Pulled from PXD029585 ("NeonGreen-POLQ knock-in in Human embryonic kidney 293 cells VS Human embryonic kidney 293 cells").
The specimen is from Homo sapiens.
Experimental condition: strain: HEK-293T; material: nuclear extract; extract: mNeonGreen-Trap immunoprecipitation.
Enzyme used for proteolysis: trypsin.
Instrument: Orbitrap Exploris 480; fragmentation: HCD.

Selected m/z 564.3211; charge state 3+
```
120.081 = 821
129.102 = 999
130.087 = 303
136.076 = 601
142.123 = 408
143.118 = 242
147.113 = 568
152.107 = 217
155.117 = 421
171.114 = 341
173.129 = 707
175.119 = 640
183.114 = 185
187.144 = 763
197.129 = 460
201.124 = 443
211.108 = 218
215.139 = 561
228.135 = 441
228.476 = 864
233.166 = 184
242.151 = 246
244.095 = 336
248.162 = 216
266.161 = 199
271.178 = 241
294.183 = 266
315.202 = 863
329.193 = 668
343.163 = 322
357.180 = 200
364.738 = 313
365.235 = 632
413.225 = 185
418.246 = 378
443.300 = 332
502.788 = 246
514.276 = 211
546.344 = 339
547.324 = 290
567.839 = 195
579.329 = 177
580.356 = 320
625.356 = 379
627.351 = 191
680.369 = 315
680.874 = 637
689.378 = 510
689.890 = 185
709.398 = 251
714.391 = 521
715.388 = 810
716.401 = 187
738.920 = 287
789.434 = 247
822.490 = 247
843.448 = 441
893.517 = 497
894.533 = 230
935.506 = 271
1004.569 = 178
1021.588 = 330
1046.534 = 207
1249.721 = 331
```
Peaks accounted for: 129.102 = y1-H2O, 130.087 = y1-NH3, 147.113 = y1, 187.144 = a2, 197.129 = b2-H2O, 201.124 = y2-NH3, 215.139 = b2, 315.202 = y3, 343.163 = internal VQD, 443.300 = y4, 502.788 = y9-NH3++, 567.839 = y10++, 580.356 = y5, 625.356 = y11++, 680.369 = b12-NH3++, 680.874 = y12-NH3++, 689.378 = y12++, 709.398 = y6, 738.920 = y13++, 789.434 = y14++, 822.490 = y7, 893.517 = y8, 1004.569 = y9-NH3, 1021.588 = y9
Candidate peptides:
1. LTVQDIQALEHKPAK (firm)
Chemical formula: C75H127N21O23
Monoisotopic mass: 1689.9414 Da
Error: +0.1 ppm
Share of listed intensity explained: 41%
Bonds covered: 13 of 14
Precursor neutral mass: 1689.941 Da
Order not shown by the fragments: P13-A14